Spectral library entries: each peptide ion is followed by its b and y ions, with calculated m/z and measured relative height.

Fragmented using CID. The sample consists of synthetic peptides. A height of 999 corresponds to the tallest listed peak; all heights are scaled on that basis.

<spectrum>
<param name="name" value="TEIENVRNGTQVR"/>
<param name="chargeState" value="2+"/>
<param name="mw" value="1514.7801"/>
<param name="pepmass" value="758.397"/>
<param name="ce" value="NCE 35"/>
<masses>231.098 274.187 344.182 402.246 415.733 421.722 465.267 473.224 503.294 507.254 522.289 560.315 586.810 587.267 621.807 643.352 671.341 674.358 686.336 707.873 830.459 842.437 929.528 956.480 1013.501 1043.570 1114.549 1172.613 1242.607 1285.697 1341.676</masses>
<heights>34 14 19 22 18 5 37 25 20 5 337 94 16 20 16 999 11 171 32 19 14 74 9 42 20 14 25 2 66 1 138</heights>
<assignment>"b(2)" "y(2)" "b(3)" "y(3)" "y(7)++" "b(7)++" "y(8)++" "b(4)" "y(4)" "b(9)++" "y(9)++" "y(5)" "y(10)++" "b(5)" "b(11)++" "y(11)++" "b(12)++" "y(6)" "b(6)" "y(12)++" "y(7)" "b(7)" "y(8)" "b(8)" "b(9)" "y(9)" "b(10)" "y(10)" "b(11)" "y(11)" "b(12)"</assignment>
</spectrum>

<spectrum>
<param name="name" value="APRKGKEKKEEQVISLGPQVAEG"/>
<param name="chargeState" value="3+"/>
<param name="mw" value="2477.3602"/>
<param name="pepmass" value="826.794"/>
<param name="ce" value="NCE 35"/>
<masses>276.119 319.708 325.198 375.187 384.230 448.277 453.293 503.246 510.315 512.325 600.299 638.410 641.367 657.320 705.397 754.931 767.452 770.404 792.417 811.473 854.989 856.465 857.436 895.547 911.531 920.986 940.042 970.520 988.568 1023.642 1052.597 1069.589 1077.592 1102.131 1137.650 1152.685 1155.642 1197.647 1202.171 1281.727 1326.690 1409.786 1455.733 1508.854 1583.828 1708.970 1711.922 1822.055</masses>
<heights>15 17 21 9 17 20 69 19 16 33 67 42 77 182 65 270 65 66 97 500 175 44 145 12 999 23 336 72 22 2 289 20 10 423 195 13 5 6 5 2 4 1 2 2 5 1 1 1</heights>
<assignment>"y(3)" "b(6)++" "b(3)" "y(4)" "b(7)++" "b(8)++" "b(4)" "y(5)" "b(5)" "b(9)++" "y(6)" "b(6)" "b(11)++" "y(7)" "b(12)++" "b(13)++" "b(7)" "y(8)" "y(15)++" "b(14)++" "b(15)++" "y(16)++" "y(9)" "b(8)" "b(16)++" "y(17)++" "b(17)++" "y(10)" "b(18)++" "b(9)" "b(19)++" "y(11)" "y(20)++" "b(20)++" "b(21)++" "b(10)" "y(21)++" "y(12)" "b(22)++" "b(11)" "y(13)" "b(12)" "y(14)" "b(13)" "y(15)" "b(15)" "y(16)" "b(16)"</assignment>
</spectrum>

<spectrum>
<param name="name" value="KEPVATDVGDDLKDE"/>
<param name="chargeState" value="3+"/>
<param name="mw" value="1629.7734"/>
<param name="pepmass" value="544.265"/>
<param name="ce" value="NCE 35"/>
<masses>252.637 258.145 263.087 263.155 310.150 313.679 355.198 367.664 371.193 391.182 396.175 420.727 445.709 449.237 454.266 503.222 504.266 506.751 525.303 553.746 564.264 589.265 619.293 620.806 626.351 684.854 687.325 734.320 741.378 742.367 751.846 791.342 840.446 890.410 897.468 1005.437 1012.495 1106.485 1127.521 1177.522 1240.606</masses>
<heights>4 18 230 230 10 19 13 72 163 287 308 617 307 329 102 85 225 191 105 44 263 50 248 318 106 590 59 438 685 900 14 999 211 42 36 20 6 3 8 1 44</heights>
<assignment>"y(4)++" "b(2)" "y(2)" "b(5)++" "y(5)++" "b(6)++" "b(3)" "y(6)++" "b(7)++" "y(3)" "y(7)++" "b(8)++" "y(8)++" "b(9)++" "b(4)" "y(9)++" "y(4)" "b(10)++" "b(5)" "y(10)++" "b(11)++" "y(11)++" "y(5)" "b(12)++" "b(6)" "b(13)++" "y(13)++" "y(6)" "b(7)" "b(14)++" "y(14)++" "y(7)" "b(8)" "y(8)" "b(9)" "y(9)" "b(10)" "y(10)" "b(11)" "y(11)" "b(12)"</assignment>
</spectrum>

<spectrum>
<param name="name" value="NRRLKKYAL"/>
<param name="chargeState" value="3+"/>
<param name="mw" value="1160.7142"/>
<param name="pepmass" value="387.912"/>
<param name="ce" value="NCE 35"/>
<masses>132.102 136.079 203.139 214.130 270.672 271.151 311.700 334.719 368.242 398.767 427.252 446.292 480.299 494.297 515.817 524.343 540.336 622.392 668.431 735.476 796.526 891.577</masses>
<heights>89 17 38 31 12 12 3 287 45 89 7 20 116 23 999 17 2 6 2 8 1 1</heights>
<assignment>"y(1)" "b(2)++" "y(2)" "b(3)++" "b(4)++" "b(2)" "y(5)++" "b(5)++" "y(6)++" "b(6)++" "b(3)" "y(7)++" "b(7)++" "y(4)" "b(8)++" "y(8)++" "b(4)" "y(5)" "b(5)" "y(6)" "b(6)" "y(7)"</assignment>
</spectrum>

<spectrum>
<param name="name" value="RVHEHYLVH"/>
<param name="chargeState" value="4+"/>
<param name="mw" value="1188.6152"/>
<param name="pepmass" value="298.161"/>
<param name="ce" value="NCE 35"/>
<masses>128.076 128.592 156.077 184.618 197.121 220.451 255.145 256.177 261.643 266.150 266.470 274.805 312.156 312.500 330.172 334.679 345.179 368.229 393.236 399.201 411.704 467.730 468.246 517.264 517.780 522.278 531.293 659.337 668.352</masses>
<heights>1 1 338 9 126 466 433 186 76 875 875 36 183 183 999 19 14 391 109 85 238 108 108 2 2 158 93 6 1</heights>
<assignment>"y(2)++" "b(2)++" "y(1)" "y(3)++" "b(3)++" "b(5)+++" "y(2)" "b(2)" "b(4)++" "y(4)++" "y(6)+++" "b(6)+++" "y(7)+++" "b(7)+++" "b(5)++" "y(5)++" "y(8)+++" "y(3)" "b(3)" "y(6)++" "b(6)++" "y(7)++" "b(7)++" "y(8)++" "b(8)++" "b(4)" "y(4)" "b(5)" "y(5)"</assignment>
</spectrum>

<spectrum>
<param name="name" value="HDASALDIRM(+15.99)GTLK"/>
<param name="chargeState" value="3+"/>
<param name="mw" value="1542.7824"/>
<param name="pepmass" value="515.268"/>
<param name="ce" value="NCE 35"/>
<masses>147.113 181.126 253.093 260.197 283.154 298.145 324.130 355.659 361.205 361.245 411.162 412.201 417.747 418.266 475.260 482.199 490.251 531.802 563.769 565.301 567.321 592.280 595.283 610.837 642.804 646.356 699.346 703.869 710.310 721.403 823.394 834.487 949.514 979.496 1062.598</masses>
<heights>5 4 60 10 1 3 10 2 4 4 8 4 999 394 9 23 11 3 1 6 8 5 22 40 28 186 70 281 560 4 3 4 2 1 1</heights>
<assignment>"y(1)" "y(3)++" "b(2)" "y(2)" "y(5)++" "b(6)++" "b(3)" "b(7)++" "y(6)++" "y(3)" "b(4)" "b(8)++" "y(7)++" "y(4)" "y(8)++" "b(5)" "b(9)++" "y(9)++" "b(10)++" "y(5)" "y(10)++" "b(11)++" "b(6)" "y(11)++" "b(12)++" "y(12)++" "b(13)++" "y(13)++" "b(7)" "y(6)" "b(8)" "y(7)" "y(8)" "b(9)" "y(9)"</assignment>
</spectrum>

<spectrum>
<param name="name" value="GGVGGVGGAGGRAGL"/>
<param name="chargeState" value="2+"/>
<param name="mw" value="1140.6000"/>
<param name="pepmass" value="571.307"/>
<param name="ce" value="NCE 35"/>
<masses>189.123 214.119 260.160 271.140 301.174 328.162 358.196 407.730 416.262 427.230 436.241 441.731 464.752 473.283 477.249 484.251 505.760 514.286 530.305 541.273 601.342 612.310 658.363 669.331 715.385 726.353 814.453 871.474 882.454 928.496 953.491 1010.513</masses>
<heights>4 14 27 27 6 51 7 5 38 235 14 42 157 105 91 66 152 121 321 33 99 67 243 39 999 17 89 95 108 74 22 2</heights>
<assignment>"y(2)" "b(3)" "y(3)" "b(4)" "y(7)++" "b(5)" "y(9)++" "y(10)++" "y(4)" "b(6)" "y(11)++" "b(12)++" "y(12)++" "y(5)" "b(13)++" "b(7)" "b(14)++" "y(13)++" "y(6)" "b(8)" "y(7)" "b(9)" "y(8)" "b(10)" "y(9)" "b(11)" "y(10)" "y(11)" "b(12)" "y(12)" "b(13)" "b(14)"</assignment>
</spectrum>

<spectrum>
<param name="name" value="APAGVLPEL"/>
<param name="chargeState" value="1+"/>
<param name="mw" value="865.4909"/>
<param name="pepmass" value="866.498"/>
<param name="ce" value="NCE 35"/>
<masses>261.145 297.156 358.197 396.224 471.281 509.308 570.350 606.361 627.371 698.408 735.404 795.461</masses>
<heights>1 64 159 104 186 999 6 40 12 27 189 21</heights>
<assignment>"y(2)" "b(4)" "y(3)" "b(5)" "y(4)" "b(6)" "y(5)" "b(7)" "y(6)" "y(7)" "b(8)" "y(8)"</assignment>
</spectrum>

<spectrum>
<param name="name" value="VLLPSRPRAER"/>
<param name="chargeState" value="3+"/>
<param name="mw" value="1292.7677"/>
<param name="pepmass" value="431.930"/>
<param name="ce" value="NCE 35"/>
<masses>175.119 188.103 213.160 304.162 314.680 326.244 333.719 375.199 382.245 392.730 423.297 436.246 460.295 484.773 495.814 510.329 531.300 541.315 560.335 597.857 628.353 666.430 763.482 784.454 871.486</masses>
<heights>150 1 312 5 53 30 6 29 1 20 70 4 20 853 12 7 3 999 154 327 15 21 1 1 1</heights>
<assignment>"y(1)" "y(3)++" "b(2)" "y(2)" "y(5)++" "b(3)" "b(6)++" "y(3)" "b(7)++" "y(6)++" "b(4)" "y(7)++" "b(8)++" "y(8)++" "b(9)++" "b(5)" "y(4)" "y(9)++" "b(10)++" "y(10)++" "y(5)" "b(6)" "b(7)" "y(6)" "y(7)"</assignment>
</spectrum>

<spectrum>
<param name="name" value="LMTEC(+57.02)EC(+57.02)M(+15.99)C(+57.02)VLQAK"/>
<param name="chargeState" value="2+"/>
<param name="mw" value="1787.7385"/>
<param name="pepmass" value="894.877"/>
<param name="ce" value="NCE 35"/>
<masses>346.180 346.208 433.217 459.293 475.222 513.232 558.361 577.754 635.253 657.769 718.392 722.290 764.295 772.814 838.334 865.427 924.326 1025.458 1071.361 1154.500 1231.392 1314.531 1330.460 1443.545 1443.573 1544.621 1571.603 1642.640 1675.662</masses>
<heights>293 293 14 534 66 9 123 8 59 325 330 132 190 999 129 259 46 483 71 398 66 606 450 585 585 144 421 187 5</heights>
<assignment>"b(3)" "y(3)" "y(7)++" "y(4)" "b(4)" "y(8)++" "y(5)" "y(9)++" "b(5)" "y(10)++" "y(6)" "y(11)++" "b(6)" "y(12)++" "y(13)++" "y(7)" "b(7)" "y(8)" "b(8)" "y(9)" "b(9)" "y(10)" "b(10)" "b(11)" "y(11)" "y(12)" "b(12)" "b(13)" "y(13)"</assignment>
</spectrum>

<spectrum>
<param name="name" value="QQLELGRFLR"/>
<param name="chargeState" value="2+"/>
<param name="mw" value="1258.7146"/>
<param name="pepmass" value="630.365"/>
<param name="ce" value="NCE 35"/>
<masses>175.119 257.124 288.203 370.208 381.243 413.233 435.271 445.764 499.251 502.306 543.309 566.335 591.373 648.394 669.357 761.478 825.458 890.521 972.526 1003.605 1085.610 1131.663</masses>
<heights>7 79 119 77 518 14 478 142 112 347 135 132 589 150 8 726 165 126 100 174 999 15</heights>
<assignment>"y(1)" "b(2)" "y(2)" "b(3)" "y(6)++" "b(7)++" "y(3)" "y(7)++" "b(4)" "y(8)++" "b(9)++" "y(9)++" "y(4)" "y(5)" "b(6)" "y(6)" "b(7)" "y(7)" "b(8)" "y(8)" "b(9)" "y(9)"</assignment>
</spectrum>

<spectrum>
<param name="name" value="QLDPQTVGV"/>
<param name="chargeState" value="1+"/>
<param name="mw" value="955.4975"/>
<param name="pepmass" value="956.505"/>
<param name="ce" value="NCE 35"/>
<masses>357.177 375.224 454.230 503.282 582.288 600.335 683.336 715.362 782.404 828.446 839.426</masses>
<heights>8 3 8 1 41 183 51 37 999 1 86</heights>
<assignment>"b(3)" "y(4)" "b(4)" "y(5)" "b(5)" "y(6)" "b(6)" "y(7)" "b(7)" "y(8)" "b(8)"</assignment>
</spectrum>

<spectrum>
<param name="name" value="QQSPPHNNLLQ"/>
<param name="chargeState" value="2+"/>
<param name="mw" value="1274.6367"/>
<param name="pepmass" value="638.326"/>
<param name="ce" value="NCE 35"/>
<masses>257.124 260.160 338.164 344.156 369.698 373.245 395.186 441.209 452.207 466.751 487.287 508.749 510.267 538.262 565.291 574.296 601.330 675.321 738.389 789.364 835.442 903.407 932.495 1016.491 1019.527 1129.575</masses>
<heights>250 532 9 173 3 52 7 10 9 437 68 167 227 8 999 42 75 47 28 51 81 37 779 182 546 507</heights>
<assignment>"b(2)" "y(2)" "b(6)++" "b(3)" "y(6)++" "y(3)" "b(7)++" "b(4)" "b(8)++" "y(8)++" "y(4)" "b(9)++" "y(9)++" "b(5)" "b(10)++" "y(10)++" "y(5)" "b(6)" "y(6)" "b(7)" "y(7)" "b(8)" "y(8)" "b(9)" "y(9)" "b(10)"</assignment>
</spectrum>